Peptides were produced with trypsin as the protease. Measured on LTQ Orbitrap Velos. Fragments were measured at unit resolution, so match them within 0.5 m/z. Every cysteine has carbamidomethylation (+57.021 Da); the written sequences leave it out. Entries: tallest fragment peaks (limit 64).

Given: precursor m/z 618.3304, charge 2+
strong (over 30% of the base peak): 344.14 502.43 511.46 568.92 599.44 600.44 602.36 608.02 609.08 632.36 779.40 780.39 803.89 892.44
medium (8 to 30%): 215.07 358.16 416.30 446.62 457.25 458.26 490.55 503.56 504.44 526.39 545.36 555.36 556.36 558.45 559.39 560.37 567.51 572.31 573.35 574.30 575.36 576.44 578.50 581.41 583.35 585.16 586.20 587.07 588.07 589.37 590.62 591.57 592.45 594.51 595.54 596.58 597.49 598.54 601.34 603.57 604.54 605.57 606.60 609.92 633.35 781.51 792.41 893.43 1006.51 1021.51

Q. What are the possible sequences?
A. VDELFSELKR (confident, 99%)

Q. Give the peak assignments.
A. 416.30 y3; 545.36 y4; 632.36 y5; 779.40 y6; 892.44 y7; 1021.51 y8; 511.46 y8^2; 568.92 y9^2; 215.07 b2; 344.14 b3; 457.25 b4; 586.20 b5-H2O; 792.41 a7; 609.08 precursor-H2O^2; 458.26 b4 isotope; 633.35 y5 isotope; 780.39 y6 isotope; 893.43 y7 isotope

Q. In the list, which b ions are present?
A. b2, b3 and b4.

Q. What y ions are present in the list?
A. y3, y4, y5, y6, y7, y8 and y9.

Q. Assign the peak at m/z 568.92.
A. m/z 568.92 represents y9^2, namely the last 9 residues (DELFSELKR), charge 2+.